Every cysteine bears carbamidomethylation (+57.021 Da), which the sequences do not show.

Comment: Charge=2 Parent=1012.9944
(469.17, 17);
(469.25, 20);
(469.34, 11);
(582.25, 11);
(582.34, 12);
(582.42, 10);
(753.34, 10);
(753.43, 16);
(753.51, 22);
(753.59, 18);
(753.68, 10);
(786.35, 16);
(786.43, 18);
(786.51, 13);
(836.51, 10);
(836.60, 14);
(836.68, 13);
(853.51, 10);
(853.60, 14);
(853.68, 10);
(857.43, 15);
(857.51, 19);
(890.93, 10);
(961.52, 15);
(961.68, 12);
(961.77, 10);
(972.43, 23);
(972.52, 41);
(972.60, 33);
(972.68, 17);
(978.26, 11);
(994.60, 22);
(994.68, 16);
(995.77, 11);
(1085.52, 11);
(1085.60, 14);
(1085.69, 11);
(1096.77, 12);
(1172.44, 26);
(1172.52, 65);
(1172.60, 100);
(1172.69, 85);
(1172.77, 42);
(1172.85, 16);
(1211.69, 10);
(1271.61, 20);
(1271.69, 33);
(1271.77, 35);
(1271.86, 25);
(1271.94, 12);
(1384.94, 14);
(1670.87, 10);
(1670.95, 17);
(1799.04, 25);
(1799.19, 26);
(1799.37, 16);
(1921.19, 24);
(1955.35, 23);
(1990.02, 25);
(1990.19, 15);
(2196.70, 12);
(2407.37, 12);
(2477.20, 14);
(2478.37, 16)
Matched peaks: 786.43 y6, 857.51 y7, 972.52 y8, 1085.60 y9, 1172.60 y10, 1271.77 y11, 1384.94 y12, 1670.95 y15, 1799.04 y16, 469.25 b4, 853.60 b8, 836.60 b8-NH3
Top candidate: ILQNGDIVSIDAGCMYQK (fairly high)
Calculated mass: 2023.9707 Da
Precursor mass error: +1.8 ppm
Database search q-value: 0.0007
Source protein: Methionine aminopeptidase (map, A0AAE2EIU4)
Location: 84-101
Precursor neutral mass: 2023.974 Da
Order taken from the database: G5-D6, G13-K18

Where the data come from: Species listed for the study: Mycoplasmoides genitalium G37 and Mycoplasma mycoides subsp. capri str. GM12. Digestion enzyme: trypsin. Acquisition was done on LTQ Orbitrap Velos Pro. Expect fragment mass errors of up to 0.5 m/z.